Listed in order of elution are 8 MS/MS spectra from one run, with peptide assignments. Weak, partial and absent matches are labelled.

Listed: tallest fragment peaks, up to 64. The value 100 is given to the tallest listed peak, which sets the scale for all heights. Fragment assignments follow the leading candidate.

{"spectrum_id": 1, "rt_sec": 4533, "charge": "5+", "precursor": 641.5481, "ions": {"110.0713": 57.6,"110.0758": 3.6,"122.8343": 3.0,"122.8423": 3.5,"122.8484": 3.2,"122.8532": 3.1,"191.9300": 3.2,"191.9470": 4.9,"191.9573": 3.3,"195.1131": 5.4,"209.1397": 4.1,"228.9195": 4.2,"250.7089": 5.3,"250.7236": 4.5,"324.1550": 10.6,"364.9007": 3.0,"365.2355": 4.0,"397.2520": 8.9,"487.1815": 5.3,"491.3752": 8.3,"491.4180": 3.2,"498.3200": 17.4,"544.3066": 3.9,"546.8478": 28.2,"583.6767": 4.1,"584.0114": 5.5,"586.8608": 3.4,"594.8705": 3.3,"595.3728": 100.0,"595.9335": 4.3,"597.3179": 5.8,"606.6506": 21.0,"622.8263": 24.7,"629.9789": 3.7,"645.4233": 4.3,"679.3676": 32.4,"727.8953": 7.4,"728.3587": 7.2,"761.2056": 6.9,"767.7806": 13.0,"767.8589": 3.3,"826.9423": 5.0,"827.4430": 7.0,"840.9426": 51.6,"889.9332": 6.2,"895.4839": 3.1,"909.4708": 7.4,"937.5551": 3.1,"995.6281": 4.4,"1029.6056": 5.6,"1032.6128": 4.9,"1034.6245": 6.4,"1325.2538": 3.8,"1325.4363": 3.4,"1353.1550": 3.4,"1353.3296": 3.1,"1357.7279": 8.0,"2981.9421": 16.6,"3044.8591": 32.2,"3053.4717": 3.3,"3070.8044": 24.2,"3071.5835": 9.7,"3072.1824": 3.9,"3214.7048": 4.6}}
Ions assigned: 110.0713 [imm(H)] | 195.1131 [internal-PP] | 324.1550 [internal-PPE] | 364.9007 [y7+++] | 365.2355 [y7+++ M+1] | 397.2520 [y8+++] | 498.3200 [y6++] | 546.8478 [y7++] | 583.6767 [y13+++] | 584.0114 [y13+++ M+1] | 586.8608 [y8-NH3++] | 595.3728 [y8++] | 622.8263 [b8-H3PO4++] | 645.4233 [y3] | 679.3676 [b9-H3PO4++] | 727.8953 [b10-H3PO4++] | 728.3587 [b9++] | 840.9426 [b12-H3PO4++] | 889.9332 [b12++] | 909.4708 [b13-H3PO4++] | 995.6281 [y6] | 1357.7279 [b9-H3PO4]
ID: [TMTpro]-ELS[Phospho]REDLDLPPEHVPPPPRPPK[TMTpro] (90%)

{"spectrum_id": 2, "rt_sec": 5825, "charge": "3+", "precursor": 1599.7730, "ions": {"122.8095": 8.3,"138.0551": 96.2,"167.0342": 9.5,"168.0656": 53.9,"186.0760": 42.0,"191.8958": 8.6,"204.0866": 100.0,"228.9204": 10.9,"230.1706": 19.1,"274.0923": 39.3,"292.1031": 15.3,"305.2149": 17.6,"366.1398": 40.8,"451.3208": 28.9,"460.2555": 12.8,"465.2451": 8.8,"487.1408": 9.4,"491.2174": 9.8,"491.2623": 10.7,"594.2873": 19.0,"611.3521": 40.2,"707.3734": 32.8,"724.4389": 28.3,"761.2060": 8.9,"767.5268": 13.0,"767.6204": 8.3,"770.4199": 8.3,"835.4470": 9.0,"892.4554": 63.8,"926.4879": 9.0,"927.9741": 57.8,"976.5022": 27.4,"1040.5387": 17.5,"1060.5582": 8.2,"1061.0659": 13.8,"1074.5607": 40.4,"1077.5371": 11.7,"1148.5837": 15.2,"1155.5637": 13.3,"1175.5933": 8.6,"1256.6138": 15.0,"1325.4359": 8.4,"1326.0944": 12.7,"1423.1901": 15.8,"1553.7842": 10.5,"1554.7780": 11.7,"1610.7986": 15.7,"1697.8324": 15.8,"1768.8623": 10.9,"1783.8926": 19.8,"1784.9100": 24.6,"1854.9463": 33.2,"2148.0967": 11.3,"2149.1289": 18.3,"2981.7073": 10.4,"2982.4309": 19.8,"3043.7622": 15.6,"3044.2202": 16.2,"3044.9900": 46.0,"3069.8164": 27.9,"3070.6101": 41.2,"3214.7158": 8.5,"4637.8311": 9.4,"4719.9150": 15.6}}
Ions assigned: 305.2149 [cleaved tag] | 451.3208 [y1] | 465.2451 [b1] | 594.2873 [b2] | 611.3521 [y2] | 707.3734 [b3] | 724.4389 [y3] | 770.4199 [b8++] | 892.4554 [b10++] | 926.4879 [y5] | 927.9741 [b11++] | 976.5022 [b12++] | 1040.5387 [y6] | 1074.5607 [b14++] | 1155.5637 [y7] | 1256.6138 [y8] | 1423.1901 [y25-H3PO4++] | 1553.7842 [y11] | 1554.7780 [y11 M+1] | 1610.7986 [y12] | 1697.8324 [y13] | 1768.8623 [y14] | 1783.8926 [b10] | 1784.9100 [b10 M+1] | 1854.9463 [b11] | 2148.0967 [b14]
ID: [TMTpro]-C[Carbamidomethyl]ELPSSK[TMTpro]EEDAPPVPS[Phospho]PTSC[Carbamidomethyl]TAASGPSLTDNSDIC[Carbamidomethyl]K[TMTpro] (60%); alternatively [TMTpro]-C[Carbamidomethyl]ELPSSK[TMTpro]EEDAPPVPSPTS[Phospho]C[Carbamidomethyl]TAASGPSLTDNSDIC[Carbamidomethyl]K[TMTpro] (20%); alternatively [TMTpro]-C[Carbamidomethyl]ELPSSK[TMTpro]EEDAPPVPSPT[Phospho]SC[Carbamidomethyl]TAASGPSLTDNSDIC[Carbamidomethyl]K[TMTpro] (10%); alternatively [TMTpro]-C[Carbamidomethyl]ELPSSK[TMTpro]EEDAPPVPSPTSC[Carbamidomethyl]T[Phospho]AASGPSLTDNSDIC[Carbamidomethyl]K[TMTpro] (10%)
The site of the modification is ambiguous.

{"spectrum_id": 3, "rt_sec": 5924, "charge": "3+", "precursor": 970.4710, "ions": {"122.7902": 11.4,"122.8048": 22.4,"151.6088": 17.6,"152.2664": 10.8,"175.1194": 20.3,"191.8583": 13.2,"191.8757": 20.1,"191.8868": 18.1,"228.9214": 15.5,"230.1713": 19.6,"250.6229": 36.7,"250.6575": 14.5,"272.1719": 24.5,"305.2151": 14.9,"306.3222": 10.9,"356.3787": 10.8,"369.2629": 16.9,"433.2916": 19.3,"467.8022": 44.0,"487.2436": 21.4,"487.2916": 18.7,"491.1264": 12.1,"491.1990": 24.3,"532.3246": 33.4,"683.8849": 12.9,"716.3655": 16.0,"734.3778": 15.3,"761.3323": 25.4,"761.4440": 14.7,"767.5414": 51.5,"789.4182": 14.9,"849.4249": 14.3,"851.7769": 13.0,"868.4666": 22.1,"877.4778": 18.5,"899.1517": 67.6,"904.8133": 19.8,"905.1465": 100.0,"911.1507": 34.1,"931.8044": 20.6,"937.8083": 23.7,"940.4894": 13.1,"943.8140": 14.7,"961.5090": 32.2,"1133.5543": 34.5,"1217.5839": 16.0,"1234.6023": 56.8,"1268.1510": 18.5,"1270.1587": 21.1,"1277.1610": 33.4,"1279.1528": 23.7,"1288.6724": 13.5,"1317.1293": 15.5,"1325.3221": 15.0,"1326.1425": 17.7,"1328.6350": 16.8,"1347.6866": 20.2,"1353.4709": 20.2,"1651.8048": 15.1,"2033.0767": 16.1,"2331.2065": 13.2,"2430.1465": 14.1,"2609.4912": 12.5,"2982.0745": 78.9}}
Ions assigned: 175.1194 [y1] | 305.2151 [cleaved tag] | 369.2629 [b1++] | 433.2916 [b2++] | 467.8022 [b3-H3PO4++] | 532.3246 [b4-H3PO4++] | 716.3655 [y7-H2O] | 734.3778 [y7] | 789.4182 [b8-H3PO4++] | 937.8083 [prec-H3PO4+++] | 961.5090 [y9] | 1133.5543 [y11] | 1217.5839 [y12-NH3] | 1234.6023 [y12] | 1347.6866 [y13]
ID: [TMTpro]-K[TMTpro]QS[Phospho]ESS[Phospho]FITGDINSSASLNR (55%); alternatively [TMTpro]-K[TMTpro]QS[Phospho]ES[Phospho]SFITGDINSSASLNR (45%)
The site of the modification is ambiguous.

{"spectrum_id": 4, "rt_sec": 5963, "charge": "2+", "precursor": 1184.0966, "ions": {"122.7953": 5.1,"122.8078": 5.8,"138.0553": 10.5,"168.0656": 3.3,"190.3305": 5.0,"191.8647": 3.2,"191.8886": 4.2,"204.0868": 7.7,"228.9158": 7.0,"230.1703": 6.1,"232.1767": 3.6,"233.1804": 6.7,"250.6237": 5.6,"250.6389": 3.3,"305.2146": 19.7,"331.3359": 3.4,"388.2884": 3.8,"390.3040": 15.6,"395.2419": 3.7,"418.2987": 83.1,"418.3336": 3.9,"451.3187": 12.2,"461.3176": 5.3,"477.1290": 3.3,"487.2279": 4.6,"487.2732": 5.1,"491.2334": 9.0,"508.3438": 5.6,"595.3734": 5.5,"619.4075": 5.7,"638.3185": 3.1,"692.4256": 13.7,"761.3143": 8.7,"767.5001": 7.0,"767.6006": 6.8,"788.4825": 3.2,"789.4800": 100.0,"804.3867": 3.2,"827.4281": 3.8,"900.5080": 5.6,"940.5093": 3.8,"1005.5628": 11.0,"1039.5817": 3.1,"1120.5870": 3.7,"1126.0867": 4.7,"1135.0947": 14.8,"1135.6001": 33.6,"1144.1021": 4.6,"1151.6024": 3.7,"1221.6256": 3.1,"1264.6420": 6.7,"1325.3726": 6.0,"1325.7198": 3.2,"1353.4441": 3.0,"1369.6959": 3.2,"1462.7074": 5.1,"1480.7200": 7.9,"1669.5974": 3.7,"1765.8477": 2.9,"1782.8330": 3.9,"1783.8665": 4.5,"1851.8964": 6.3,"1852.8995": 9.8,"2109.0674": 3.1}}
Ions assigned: 305.2146 [cleaved tag] | 390.3040 [a1] | 418.2987 [b1] | 451.3187 [y1] | 508.3438 [y2] | 595.3734 [y3] | 692.4256 [y4] | 789.4800 [y5] | 900.5080 [y6-H2O] | 1005.5628 [y7] | 1120.5870 [y8] | 1135.0947 [prec-H3PO4++] | 1135.6001 [prec-H3PO4++ M+1] | 1221.6256 [y9] | 1264.6420 [b9-H3PO4] | 1480.7200 [b11-H3PO4] | 1851.8964 [y15-H3PO4] | 1852.8995 [y15-H3PO4 M+1]
ID: [TMTpro]-LPSET[Phospho]SFTDSEPPSGK[TMTpro] (30%); alternatively [TMTpro]-LPSETS[Phospho]FTDSEPPSGK[TMTpro] (30%); alternatively [TMTpro]-LPS[Phospho]ETSFTDSEPPSGK[TMTpro] (25%)
The site of the modification is ambiguous.

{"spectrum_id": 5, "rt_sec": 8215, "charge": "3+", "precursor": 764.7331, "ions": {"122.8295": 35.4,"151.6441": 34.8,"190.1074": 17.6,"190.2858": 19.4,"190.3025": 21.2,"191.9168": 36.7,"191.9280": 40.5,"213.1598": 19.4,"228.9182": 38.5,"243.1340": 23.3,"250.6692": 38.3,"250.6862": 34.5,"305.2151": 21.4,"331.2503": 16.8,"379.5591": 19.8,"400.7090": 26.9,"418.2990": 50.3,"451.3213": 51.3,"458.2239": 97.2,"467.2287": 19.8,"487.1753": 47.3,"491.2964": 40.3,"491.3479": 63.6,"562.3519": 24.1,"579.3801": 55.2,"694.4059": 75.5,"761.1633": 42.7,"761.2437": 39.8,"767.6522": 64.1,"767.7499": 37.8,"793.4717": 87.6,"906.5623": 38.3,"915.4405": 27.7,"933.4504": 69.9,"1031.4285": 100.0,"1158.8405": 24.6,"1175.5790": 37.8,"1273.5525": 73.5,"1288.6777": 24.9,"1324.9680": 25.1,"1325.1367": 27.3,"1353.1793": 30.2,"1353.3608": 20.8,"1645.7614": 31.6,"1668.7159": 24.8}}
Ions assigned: 305.2151 [cleaved tag] | 418.2990 [b1] | 451.3213 [y1] | 562.3519 [y2-NH3] | 579.3801 [y2] | 694.4059 [y3] | 793.4717 [y4] | 906.5623 [y5] | 933.4504 [b6-H3PO4] | 1031.4285 [b6] | 1175.5790 [b8-H3PO4] | 1273.5525 [b8]
ID: [TMTpro]-LSS[Phospho]DEDLEIIVDQK[TMTpro] (70%); alternatively [TMTpro]-LS[Phospho]SDEDLEIIVDQK[TMTpro] (30%)
The site of the modification is ambiguous.

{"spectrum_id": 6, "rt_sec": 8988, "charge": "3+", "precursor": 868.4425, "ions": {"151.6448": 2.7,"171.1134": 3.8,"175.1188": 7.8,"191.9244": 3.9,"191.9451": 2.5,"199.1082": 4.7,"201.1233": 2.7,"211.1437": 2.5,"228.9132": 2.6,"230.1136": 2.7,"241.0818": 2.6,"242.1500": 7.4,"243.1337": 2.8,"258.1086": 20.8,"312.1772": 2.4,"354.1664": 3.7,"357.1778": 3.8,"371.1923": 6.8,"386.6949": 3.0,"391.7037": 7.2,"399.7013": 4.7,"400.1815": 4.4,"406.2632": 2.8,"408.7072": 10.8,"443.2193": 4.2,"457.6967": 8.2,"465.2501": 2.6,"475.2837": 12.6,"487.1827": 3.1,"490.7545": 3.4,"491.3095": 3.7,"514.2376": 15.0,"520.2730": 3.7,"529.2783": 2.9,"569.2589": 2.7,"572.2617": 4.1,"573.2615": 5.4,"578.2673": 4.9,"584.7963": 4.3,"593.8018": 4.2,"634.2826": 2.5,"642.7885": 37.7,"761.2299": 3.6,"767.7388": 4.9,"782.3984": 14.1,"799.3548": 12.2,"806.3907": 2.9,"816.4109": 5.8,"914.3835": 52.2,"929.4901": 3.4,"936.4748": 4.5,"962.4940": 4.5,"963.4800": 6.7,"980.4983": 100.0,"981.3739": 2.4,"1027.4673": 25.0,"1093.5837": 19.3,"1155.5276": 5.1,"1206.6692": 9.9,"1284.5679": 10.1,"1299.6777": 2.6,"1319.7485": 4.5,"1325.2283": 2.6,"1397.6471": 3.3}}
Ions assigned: 171.1134 [internal-PT-CO] | 175.1188 [y1] | 199.1082 [internal-PT] | 211.1437 [internal-LP] | 230.1136 [internal-QE-CO] | 242.1500 [internal-LQ] | 243.1337 [internal-EL] | 258.1086 [internal-QE] | 312.1772 [y2] | 357.1778 [internal-DLQ] | 371.1923 [internal-LQE] | 391.7037 [y6++] | 406.2632 [b1] | 443.2193 [y3] | 475.2837 [b2-H3PO4] | 490.7545 [y8++] | 572.2617 [y4] | 573.2615 [b2] | 782.3984 [y6] | 799.3548 [b4] | 816.4109 [b5-H3PO4] | 914.3835 [b5] | 929.4901 [b6-H3PO4] | 962.4940 [y8-H2O] | 963.4800 [y8-NH3] | 980.4983 [y8] | 1027.4673 [b6] | 1093.5837 [y9] | 1155.5276 [b7] | 1206.6692 [y10] | 1284.5679 [b8] | 1299.6777 [b9-H3PO4] | 1319.7485 [y11] | 1397.6471 [b9]
ID: [TMTpro]-TS[Phospho]PEDLQELLLPTPLEMHR (95%)

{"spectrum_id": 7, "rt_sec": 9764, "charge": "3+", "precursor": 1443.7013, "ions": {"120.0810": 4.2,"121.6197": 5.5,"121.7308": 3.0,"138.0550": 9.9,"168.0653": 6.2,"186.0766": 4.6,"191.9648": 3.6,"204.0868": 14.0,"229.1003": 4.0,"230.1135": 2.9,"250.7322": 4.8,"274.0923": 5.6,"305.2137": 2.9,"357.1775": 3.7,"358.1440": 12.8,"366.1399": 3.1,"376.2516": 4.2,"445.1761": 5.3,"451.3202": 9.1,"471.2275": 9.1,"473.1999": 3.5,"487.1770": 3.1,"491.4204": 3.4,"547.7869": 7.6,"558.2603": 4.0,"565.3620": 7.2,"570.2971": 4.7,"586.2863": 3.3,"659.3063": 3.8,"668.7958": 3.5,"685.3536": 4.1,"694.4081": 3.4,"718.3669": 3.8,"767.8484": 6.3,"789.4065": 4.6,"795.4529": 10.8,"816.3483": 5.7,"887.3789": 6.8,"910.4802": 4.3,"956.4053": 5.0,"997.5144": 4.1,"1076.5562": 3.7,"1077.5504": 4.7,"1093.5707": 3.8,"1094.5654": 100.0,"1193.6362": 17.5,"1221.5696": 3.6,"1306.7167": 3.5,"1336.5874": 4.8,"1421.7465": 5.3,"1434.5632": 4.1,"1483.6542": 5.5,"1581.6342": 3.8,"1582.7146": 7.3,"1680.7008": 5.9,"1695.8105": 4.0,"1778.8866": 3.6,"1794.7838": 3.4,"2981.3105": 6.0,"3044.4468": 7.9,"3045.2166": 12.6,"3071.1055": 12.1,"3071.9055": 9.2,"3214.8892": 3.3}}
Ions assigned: 120.0810 [imm(F)] | 229.1003 [internal-PM] | 230.1135 [internal-TQ] | 305.2137 [cleaved tag] | 357.1775 [internal-QDI] | 358.1440 [internal-PME] | 376.2516 [b1] | 445.1761 [internal-SPME] | 451.3202 [y1] | 471.2275 [internal-PMEI] | 473.1999 [internal-TQQD] | 547.7869 [y7++] | 565.3620 [y2] | 570.2971 [internal-PMEIV] | 694.4081 [y3] | 718.3669 [b5-H3PO4] | 789.4065 [b6-H3PO4] | 795.4529 [y4] | 816.3483 [b5] | 887.3789 [b6] | 910.4802 [y5] | 956.4053 [b7-H2O] | 997.5144 [y6] | 1076.5562 [y7-H2O] | 1077.5504 [y7-NH3] | 1094.5654 [y7] | 1193.6362 [y8] | 1306.7167 [y9] | 1336.5874 [b11-H3PO4] | 1421.7465 [y10] | 1434.5632 [b11] | 1483.6542 [b12-H3PO4] | 1581.6342 [b12] | 1582.7146 [b13-H3PO4] | 1680.7008 [b13] | 1695.8105 [b14-H3PO4]
ID: [TMTpro]-AGS[Phospho]TDASSEEDFVLTSPMEIVTQQDIVPSDTENK[TMTpro] (60%); alternatively [TMTpro]-AGST[Phospho]DASSEEDFVLTSPMEIVTQQDIVPSDTENK[TMTpro] (35%)
The site of the modification is ambiguous.

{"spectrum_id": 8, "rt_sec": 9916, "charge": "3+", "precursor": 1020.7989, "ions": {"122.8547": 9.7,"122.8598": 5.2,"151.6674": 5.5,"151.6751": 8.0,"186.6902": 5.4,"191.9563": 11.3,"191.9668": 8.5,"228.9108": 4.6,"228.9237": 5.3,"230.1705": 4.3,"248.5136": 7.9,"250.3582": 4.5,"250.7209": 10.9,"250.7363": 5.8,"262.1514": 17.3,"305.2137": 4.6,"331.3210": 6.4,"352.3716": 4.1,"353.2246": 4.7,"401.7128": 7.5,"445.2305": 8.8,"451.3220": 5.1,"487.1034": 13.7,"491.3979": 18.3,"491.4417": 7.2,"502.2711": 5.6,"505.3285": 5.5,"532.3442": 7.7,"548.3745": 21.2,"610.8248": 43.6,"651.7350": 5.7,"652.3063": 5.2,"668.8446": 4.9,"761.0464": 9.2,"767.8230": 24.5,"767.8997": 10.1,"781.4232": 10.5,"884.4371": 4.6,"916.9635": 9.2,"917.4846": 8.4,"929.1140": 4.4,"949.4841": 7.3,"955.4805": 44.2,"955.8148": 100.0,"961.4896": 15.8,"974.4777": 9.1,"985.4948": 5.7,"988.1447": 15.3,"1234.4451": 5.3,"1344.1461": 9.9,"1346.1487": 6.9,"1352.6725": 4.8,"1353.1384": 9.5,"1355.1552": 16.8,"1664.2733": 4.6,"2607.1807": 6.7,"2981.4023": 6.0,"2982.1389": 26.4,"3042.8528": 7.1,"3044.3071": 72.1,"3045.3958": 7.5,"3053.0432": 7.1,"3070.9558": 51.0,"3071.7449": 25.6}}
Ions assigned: 262.1514 [y2] | 305.2137 [cleaved tag] | 401.7128 [y7++] | 445.2305 [y8++] | 505.3285 [b2] | 610.8248 [y11++] | 781.4232 [y14++] | 916.9635 [y17-H3PO4++] | 917.4846 [b6-H3PO4] | 974.4777 [y18-H3PO4++] | 988.1447 [prec-H3PO4+++]
ID: [TMTpro]-SLLDS[Phospho]DDS[Phospho]SDLLDFALSASRPESR (50%); alternatively [TMTpro]-SLLDS[Phospho]DDSS[Phospho]DLLDFALSASRPESR (35%)
The site of the modification is ambiguous.

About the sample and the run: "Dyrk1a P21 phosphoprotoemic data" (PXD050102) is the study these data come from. Sample species: Mus musculus. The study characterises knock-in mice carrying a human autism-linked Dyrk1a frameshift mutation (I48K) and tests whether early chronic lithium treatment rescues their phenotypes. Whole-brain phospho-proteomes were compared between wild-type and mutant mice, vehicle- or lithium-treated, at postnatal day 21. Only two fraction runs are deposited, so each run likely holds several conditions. Whole brains snap-frozen, trypsin-digested, fractionated by solid-phase extraction; phosphopeptides enriched by site-specific antibody immunoaffinity (protein A beads); LC-MS/MS on Orbitrap Fusion. The sample: material: whole brain; time: postnatal day 21; extract: phosphopeptide immunoaffinity enrichment. The protease here was trypsin. Peptides were fragmented with HCD and the spectra were recorded on Orbitrap Fusion.